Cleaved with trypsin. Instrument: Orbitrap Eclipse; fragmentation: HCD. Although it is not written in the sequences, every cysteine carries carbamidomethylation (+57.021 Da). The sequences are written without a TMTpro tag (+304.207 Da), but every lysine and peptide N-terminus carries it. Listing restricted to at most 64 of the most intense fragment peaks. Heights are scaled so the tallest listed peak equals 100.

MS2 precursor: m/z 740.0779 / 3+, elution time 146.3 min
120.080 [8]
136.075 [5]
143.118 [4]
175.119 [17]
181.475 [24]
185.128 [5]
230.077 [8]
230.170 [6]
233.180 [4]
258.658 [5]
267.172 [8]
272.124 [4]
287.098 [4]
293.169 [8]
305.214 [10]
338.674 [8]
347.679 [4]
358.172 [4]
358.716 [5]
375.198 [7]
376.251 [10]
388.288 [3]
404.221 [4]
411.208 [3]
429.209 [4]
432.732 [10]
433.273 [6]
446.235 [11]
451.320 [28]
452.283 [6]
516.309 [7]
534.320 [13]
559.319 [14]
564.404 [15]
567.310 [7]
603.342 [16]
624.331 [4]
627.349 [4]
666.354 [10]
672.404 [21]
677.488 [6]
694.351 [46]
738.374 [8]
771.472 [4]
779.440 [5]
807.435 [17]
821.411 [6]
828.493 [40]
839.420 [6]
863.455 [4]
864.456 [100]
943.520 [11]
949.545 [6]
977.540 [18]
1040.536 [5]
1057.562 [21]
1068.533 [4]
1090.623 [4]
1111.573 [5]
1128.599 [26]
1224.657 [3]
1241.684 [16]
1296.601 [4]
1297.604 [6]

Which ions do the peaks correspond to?
175.119 y1
185.128 int(LA)
230.077 int(ND)
272.124 int(DGV)
287.098 int(NDG)
305.214 tag ion
358.172 y3-NH3
375.198 y3
376.251 b1
429.209 y4-NH3
433.273 b2
446.235 y4
516.309 b3-H2O
534.320 b3
559.319 y5
666.354 a4
672.404 y6
694.351 b4
771.472 y7
779.440 a5
807.435 b5
828.493 y8
864.456 b6
943.520 y9
949.545 a7
977.540 b7
1040.536 y10-NH3
1057.562 y10
1090.623 b8
1111.573 y11-NH3
1128.599 y11
1224.657 y12-NH3
1241.684 y12

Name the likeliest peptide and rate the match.
AGTCLGILANDGVLLAAER (firm)